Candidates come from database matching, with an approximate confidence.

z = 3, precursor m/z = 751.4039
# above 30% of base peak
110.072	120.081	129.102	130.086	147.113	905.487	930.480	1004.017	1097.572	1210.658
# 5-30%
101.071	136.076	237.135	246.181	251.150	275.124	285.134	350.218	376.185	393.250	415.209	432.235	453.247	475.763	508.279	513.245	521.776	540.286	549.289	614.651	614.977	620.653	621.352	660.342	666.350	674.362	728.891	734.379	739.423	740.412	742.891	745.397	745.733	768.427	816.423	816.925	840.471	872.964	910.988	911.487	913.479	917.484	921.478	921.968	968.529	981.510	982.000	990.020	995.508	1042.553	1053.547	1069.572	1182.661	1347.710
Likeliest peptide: QFRPPITQEIHHFLDFVK
Confidence: very high
Monoisotopic mass: 2251.1902 Da; Precursor mass error: -0.1 ppm; Explained intensity: 86%; Protein: Transformation/transcription domain-associated protein (TRRAP, Q9Y4A5); Location: 142-159; Neutral mass: 2251.190 Da; Order not fixed by the main ion series: Q1-R3, P4-I6
Annotation:
a1+ 101.071
imm(H) 110.072
imm(F) 120.081
y1-H2O+ 129.102
y1-NH3+ 130.086
y1+ 147.113
y2+ 246.181
internal IH 251.150
internal HH 275.124
internal HF 285.134
internal FLD 376.185
y3+ 393.250
b3-NH3+ 415.209
b3+ 432.235
y7++ 453.247
b8-H2O++ 475.763
y4+ 508.279
internal HFLD 513.245
y8++ 521.776
b9-H2O++ 540.286
b9++ 549.289
b11++ 674.362
b12-NH3++ 734.379
b6+ 739.423
b12++ 742.891
p-H2O+++ 745.397
p-NH3+++ 745.733
y6+ 768.427
b13++ 816.423
b13++ iso1 816.925
b7+ 840.471
b14++ 872.964
y7+ 905.487
y15++ 910.988
y15++ iso1 911.487
b15-H2O++ 921.478
b15-NH3++ 921.968
b15++ 930.480
b8+ 968.529
b16-NH3++ 995.508
b16++ 1004.017
y8+ 1042.553
b17++ 1053.547
a9+ 1069.572
b9+ 1097.572
a10+ 1182.661
b10+ 1210.658
b11+ 1347.710

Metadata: Source species: Homo sapiens. Cleaved with trypsin. These are HCD spectra.